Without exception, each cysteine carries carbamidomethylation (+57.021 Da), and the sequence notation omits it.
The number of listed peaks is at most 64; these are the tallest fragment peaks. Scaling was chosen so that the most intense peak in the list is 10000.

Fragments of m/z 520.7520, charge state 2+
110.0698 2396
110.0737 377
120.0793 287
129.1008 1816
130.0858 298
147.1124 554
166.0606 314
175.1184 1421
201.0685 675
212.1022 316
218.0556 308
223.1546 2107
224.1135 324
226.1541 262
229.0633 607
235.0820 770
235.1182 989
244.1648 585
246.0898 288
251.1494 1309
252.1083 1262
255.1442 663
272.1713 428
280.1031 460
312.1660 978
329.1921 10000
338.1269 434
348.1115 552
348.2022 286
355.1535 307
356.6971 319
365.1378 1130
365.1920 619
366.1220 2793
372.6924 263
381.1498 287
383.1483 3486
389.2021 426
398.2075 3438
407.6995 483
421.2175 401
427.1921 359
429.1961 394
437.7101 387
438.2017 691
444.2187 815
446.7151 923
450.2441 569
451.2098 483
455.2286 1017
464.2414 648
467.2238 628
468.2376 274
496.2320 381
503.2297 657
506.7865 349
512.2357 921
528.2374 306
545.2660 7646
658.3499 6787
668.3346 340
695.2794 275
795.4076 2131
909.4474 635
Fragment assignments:
* 329.1921 = y(3)
* 545.2660 = y(5)
* 658.3499 = y(6)
* 383.1483 = b(3)
* 398.2075 = y(7)++
* 366.1220 = b(3)-NH3
* 110.0698 = imm. H
* 795.4076 = y(7)
* 223.1546 = internal HI-CO
* 175.1184 = y(1)
* 251.1494 = internal HI
* 252.1083 = internal NH
* 365.1378 = b(3)-H2O
* 455.2286 = y(8)++
* 312.1660 = y(3)-NH3
* 446.7151 = y(8)-NH3++
* 512.2357 = p-NH3++
* 444.2187 = y(4)
* 255.1442 = y(2)-NH3
* 909.4474 = y(8)
* 467.2238 = internal HITD
* 365.1920 = internal NHI
* 229.0633 = b(2)-NH3
* 272.1713 = y(2)
* 389.2021 = y(7)-H2O++
* 496.2320 = b(4)
* 427.1921 = y(4)-NH3
* 224.1135 = internal NH-CO
* 355.1535 = a(3)
* 528.2374 = y(5)-NH3
* 246.0898 = b(2)
* 695.2794 = b(6)-NH3
* 468.2376 = a(4)
Sequences that fit: {"MNHITDGPR": "99%"}
Modifications: none | Molecular formula: C42H69N15O14S | Calculated mass: 1039.4869 Da | Cleavages seen: 8 of 8 | Protein: E3 ubiquitin-protein ligase RNF213 (RNF213, Q63HN8) | Residues: 511-519 | Taxon: Homo sapiens | Observed mass: 1039.489 Da | Order not shown by the fragments: none

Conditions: Material from Homo sapiens was analysed. Conditions of this sample: clinical group: histologically normal; time: adult; material: CD8+ T cells; extract: basic reversed-phase peptide fractionation; method: basic reversed-phase fractionation, LTQ Orbitrap Elite; fraction: 08. The technique used to fragment the peptides was HCD.